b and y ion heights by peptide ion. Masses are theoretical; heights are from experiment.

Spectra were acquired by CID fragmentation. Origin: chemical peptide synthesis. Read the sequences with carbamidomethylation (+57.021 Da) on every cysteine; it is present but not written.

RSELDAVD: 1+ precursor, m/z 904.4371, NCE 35
373.183 5 b3
486.267 4 b4
601.294 100 b5
672.331 17 b6
771.400 50 b7

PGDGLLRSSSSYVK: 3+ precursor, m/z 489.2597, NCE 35
147.113 4 y1
155.081 2 b2
246.181 2 y2
270.108 7 b3
327.130 1 b4
355.203 4 b7++
398.719 1 b8++
409.245 2 y3
440.214 4 b5
442.235 2 b9++
457.241 4 y8++
513.783 9 y9++
529.267 7 b11++
553.298 2 b6
570.325 4 y10++
583.309 3 y5
598.835 23 y11++
610.799 8 b12++
656.349 56 y12++
660.333 7 b13++
670.341 2 y6
684.859 100 y13++
709.399 2 b7
757.373 3 y7
1057.527 1 b11
1220.591 3 b12

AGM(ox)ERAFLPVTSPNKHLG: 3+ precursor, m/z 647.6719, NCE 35
189.123 2 y2
316.645 2 b6++
326.182 9 y3
333.190 9 y6++
376.706 14 y7++
390.179 5 b7++
405.144 5 b4
427.230 14 y8++
446.721 16 b8++
454.277 7 y4
476.764 7 y9++
495.247 51 b9++
525.291 58 y10++
544.781 14 b10++
561.245 12 b5
568.320 9 y5
581.833 16 y11++
595.305 19 b11++
632.282 28 b6
638.821 44 b12++
655.367 2 y12++
665.373 35 y6
687.348 5 b13++
690.885 5 y13++
744.369 5 b14++
752.405 26 y7
768.936 5 y14++
779.350 26 b7
808.417 9 b15++
833.457 26 y15++
853.453 47 y8
876.946 33 b16++
892.435 100 b8
906.975 2 y16++
952.521 9 y9
1049.574 26 y10
1088.556 9 b10
1189.603 5 b11
1276.635 2 b12

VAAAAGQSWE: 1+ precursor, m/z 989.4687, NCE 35
313.187 2 b4
334.140 3 y2
384.224 5 b5
421.172 5 y3
441.246 8 b6
549.230 7 y4
569.304 30 b7
606.252 19 y5
656.336 29 b8
677.289 40 y6
748.326 34 y7
819.363 44 y8
842.416 100 b9
890.400 2 y9

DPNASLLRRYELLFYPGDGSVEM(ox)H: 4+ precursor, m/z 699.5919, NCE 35
327.130 1 b3
395.655 2 y7++
432.155 4 y3
472.693 29 y9++
531.223 5 y4
554.224 5 y10++
563.642 2 b14+++
593.820 1 b10++
598.283 1 b6
618.255 14 y5
643.633 2 y16+++
650.348 4 b16+++
658.341 2 b11++
669.355 6 b17+++
675.277 8 y6
684.300 5 y12++
714.883 1 b12++
726.704 2 b19+++
740.842 2 y13++
755.715 5 b20+++
771.425 5 b13++
788.738 1 b21+++
790.304 3 y7
800.067 1 y20+++
805.364 1 y14++
823.746 1 y21+++
831.752 2 b22+++
844.960 30 b14++
847.325 5 y8
861.760 2 y22+++
880.764 4 b23+++
886.895 1 y15++
926.491 100 b15++
944.378 6 y9
1003.528 5 b17++
1061.042 3 b18++
1089.553 3 b19++
1133.069 3 b20++

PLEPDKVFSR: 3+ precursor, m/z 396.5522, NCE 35
175.119 3 y1
211.144 31 b2
254.648 31 y4++
262.151 23 y2
318.695 31 y5++
340.187 43 b3
376.208 29 y6++
409.219 97 y3
424.735 100 y7++
489.256 40 y8++
508.288 46 y4
545.798 43 y9++
552.266 26 b5
636.383 3 y5
680.361 23 b6
848.462 6 y7